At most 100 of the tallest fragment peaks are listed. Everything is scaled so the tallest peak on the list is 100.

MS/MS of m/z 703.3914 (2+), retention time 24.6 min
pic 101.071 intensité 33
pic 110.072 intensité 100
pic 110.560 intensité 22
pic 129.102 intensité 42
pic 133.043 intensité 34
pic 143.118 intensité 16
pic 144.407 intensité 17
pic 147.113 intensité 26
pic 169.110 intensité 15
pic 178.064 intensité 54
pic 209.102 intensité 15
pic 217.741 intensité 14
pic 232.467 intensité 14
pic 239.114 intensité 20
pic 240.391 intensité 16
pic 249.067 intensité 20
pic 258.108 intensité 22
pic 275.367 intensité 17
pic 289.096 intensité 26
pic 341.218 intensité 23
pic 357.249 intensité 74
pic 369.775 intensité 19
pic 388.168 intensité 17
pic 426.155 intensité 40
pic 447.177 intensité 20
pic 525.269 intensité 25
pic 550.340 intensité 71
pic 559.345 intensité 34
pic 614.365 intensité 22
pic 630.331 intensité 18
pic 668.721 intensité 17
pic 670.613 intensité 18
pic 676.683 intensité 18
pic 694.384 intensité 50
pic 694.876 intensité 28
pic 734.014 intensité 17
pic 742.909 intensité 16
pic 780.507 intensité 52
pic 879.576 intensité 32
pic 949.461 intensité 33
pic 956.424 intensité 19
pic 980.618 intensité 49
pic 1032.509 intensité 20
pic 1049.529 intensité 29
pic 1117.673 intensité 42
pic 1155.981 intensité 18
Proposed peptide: C(+57.02)QHTVGRPLPLK 99%
Calculated mass: 1404.7660 Da
Error: +1.6 ppm
Organism: Sparus aurata
Order not fixed by the main ion series: C1-Q2, G6-L9, P10-L11
Annotated peaks: imm(Q) 101.071 | imm(H) 110.072 | y(1)-H2O 129.102 | a(1) 133.043 | y(1) 147.113 | int(HT) 239.114 | b(2) 289.096 | y(3) 357.249 | b(3) 426.155 | b(9)++ 525.269 | y(10)-H2O++ 550.340 | y(10)++ 559.345 | y(11)-H2O++ 614.365 | b(11)++ 630.331 | precursor-H2O++ 694.384 | precursor-NH3++ 694.876 | y(7) 780.507 | y(8) 879.576 | y(9) 980.618 | b(9)-NH3 1032.509 | b(9) 1049.529 | y(10) 1117.673

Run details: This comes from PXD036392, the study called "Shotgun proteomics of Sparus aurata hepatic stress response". The sample comes from Sparus aurata. Sample conditions: material: liver; trial: net handling; time: 45 days. The protease here was trypsin. The spectra were recorded on Q Exactive.